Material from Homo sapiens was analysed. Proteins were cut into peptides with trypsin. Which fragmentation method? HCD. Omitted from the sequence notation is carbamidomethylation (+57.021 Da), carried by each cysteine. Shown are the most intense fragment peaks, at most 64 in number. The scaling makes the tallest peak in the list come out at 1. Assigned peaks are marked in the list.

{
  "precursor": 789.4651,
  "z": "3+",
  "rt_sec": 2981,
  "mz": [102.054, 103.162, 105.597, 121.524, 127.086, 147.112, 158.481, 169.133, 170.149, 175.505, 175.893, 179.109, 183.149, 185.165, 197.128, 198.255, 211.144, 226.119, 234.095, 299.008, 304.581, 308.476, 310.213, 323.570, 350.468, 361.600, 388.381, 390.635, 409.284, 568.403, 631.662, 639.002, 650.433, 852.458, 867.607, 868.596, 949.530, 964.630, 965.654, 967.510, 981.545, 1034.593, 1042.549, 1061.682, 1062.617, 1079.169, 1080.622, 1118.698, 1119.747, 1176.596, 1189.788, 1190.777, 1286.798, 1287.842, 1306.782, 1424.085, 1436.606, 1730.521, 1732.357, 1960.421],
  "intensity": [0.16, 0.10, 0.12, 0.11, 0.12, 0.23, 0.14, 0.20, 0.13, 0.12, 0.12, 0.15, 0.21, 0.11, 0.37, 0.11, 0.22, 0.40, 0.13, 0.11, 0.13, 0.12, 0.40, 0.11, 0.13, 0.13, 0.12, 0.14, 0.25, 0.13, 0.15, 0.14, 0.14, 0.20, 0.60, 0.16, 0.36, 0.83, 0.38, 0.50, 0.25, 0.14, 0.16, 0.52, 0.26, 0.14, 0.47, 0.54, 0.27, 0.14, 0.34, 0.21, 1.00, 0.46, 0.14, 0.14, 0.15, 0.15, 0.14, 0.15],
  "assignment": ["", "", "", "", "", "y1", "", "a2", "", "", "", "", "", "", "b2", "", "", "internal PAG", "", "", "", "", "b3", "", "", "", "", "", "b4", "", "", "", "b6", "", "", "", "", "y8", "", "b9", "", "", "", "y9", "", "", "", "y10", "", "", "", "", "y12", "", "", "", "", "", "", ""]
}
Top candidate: VPIVIQDDSLPAGPPPQIRILK (good, 90%)
Mods: none | Chemical formula: C109H184N28O30 | Calculated mass: 2365.3733 Da | Backbone bonds with an ion: 10 of 21 | Source protein: SUZ RNA-binding domain-containing (SZRD1, Q7Z422) | Residues: 43-64